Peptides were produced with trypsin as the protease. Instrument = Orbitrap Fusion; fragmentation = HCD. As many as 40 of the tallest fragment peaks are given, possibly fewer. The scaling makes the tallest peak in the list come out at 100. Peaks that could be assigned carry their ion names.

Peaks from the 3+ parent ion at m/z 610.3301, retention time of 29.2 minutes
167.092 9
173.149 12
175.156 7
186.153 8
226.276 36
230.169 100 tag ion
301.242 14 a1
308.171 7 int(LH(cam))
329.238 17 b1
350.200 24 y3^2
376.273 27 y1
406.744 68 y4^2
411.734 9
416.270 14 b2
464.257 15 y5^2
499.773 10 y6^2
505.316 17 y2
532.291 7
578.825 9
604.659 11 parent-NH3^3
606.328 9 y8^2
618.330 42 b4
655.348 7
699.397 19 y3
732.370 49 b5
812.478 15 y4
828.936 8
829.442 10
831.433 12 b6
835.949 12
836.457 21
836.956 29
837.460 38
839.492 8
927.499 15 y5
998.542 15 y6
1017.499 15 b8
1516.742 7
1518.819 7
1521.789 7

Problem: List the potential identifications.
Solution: (tmt)-VSSDNVADLH(cam)EK(tmt) (confidence 90%)